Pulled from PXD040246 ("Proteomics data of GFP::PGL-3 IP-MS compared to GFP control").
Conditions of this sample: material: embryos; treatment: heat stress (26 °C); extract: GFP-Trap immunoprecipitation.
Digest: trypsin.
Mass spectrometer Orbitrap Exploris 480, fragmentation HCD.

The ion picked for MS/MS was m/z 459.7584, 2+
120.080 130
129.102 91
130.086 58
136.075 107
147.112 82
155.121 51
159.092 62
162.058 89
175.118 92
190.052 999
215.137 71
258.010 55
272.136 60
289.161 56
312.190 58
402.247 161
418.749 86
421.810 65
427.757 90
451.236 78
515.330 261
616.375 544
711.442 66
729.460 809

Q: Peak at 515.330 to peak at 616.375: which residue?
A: The spacing of 101.045 matches threonine (T), whose residue mass is 101.048.

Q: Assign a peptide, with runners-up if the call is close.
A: [+42.0106]-M[+15.9949]LTLLNR
Probability correct: 0.99

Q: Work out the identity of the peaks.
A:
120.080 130 ?
129.102 91 ?
130.086 58 ?
136.075 107 ?
147.112 82 ?
155.121 51 ?
159.092 62 ?
162.058 89 a1+
175.118 92 y1+
190.052 999 b1+
215.137 71 internal LT
258.010 55 ?
272.136 60 y2-NH3+
289.161 56 y2+
312.190 58 ?
402.247 161 y3+
418.749 86 ?
421.810 65 ?
427.757 90 precursor-CH4SO++
451.236 78 precursor-NH3++
515.330 261 y4+
616.375 544 y5+
711.442 66 y6-H2O+
729.460 809 y6+

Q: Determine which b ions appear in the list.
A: b1.

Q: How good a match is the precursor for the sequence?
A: The computed m/z is 459.7575; the error is therefore +2.0 ppm.